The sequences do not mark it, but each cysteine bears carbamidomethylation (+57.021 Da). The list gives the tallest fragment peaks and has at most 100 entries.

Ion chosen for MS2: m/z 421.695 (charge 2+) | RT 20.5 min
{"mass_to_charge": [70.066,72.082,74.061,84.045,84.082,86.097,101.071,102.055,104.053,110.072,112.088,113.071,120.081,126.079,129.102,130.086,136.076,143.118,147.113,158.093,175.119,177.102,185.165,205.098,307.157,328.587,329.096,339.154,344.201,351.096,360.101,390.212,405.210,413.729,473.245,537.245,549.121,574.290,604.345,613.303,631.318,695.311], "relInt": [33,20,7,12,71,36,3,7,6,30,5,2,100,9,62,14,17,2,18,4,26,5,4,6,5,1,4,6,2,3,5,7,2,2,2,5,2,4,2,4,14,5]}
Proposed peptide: FGTM[Oxidation]NTR (confidence 0.99)
Formula: C34H55N11O12S; Calculated mass: 841.3752 Da; Bond coverage: 5 of 6; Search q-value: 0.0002; Stretches of unproven order: N5-T6
Peak identities:
m/z 74.061: T immonium
m/z 104.053: M immonium
m/z 112.088: R-NH3 immonium
m/z 120.081: F immonium
m/z 158.093: y1-NH3
m/z 175.119: y1
m/z 177.102: a2
m/z 205.098: b2
m/z 339.154: y6-H2O^2+
m/z 390.212: y3
m/z 473.245: y4-CH4SO
m/z 537.245: y4
m/z 631.318: y6-CH4SO
m/z 695.311: y6

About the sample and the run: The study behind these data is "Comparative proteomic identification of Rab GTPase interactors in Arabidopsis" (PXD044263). Sample from Arabidopsis thaliana. Sample details: strain: Col-0; material: roots; treatment: naphthyl acetic acid; dose: 5 µM; time: 3 days after treatment (17 days growth); medium: 0.3x Murashige and Skoog, 1% sucrose, liquid; extract: anti-GFP co-immunoprecipitation of crosslinked microsomes. Proteins were proteolysed with trypsin. Acquisition was done on Q Exactive.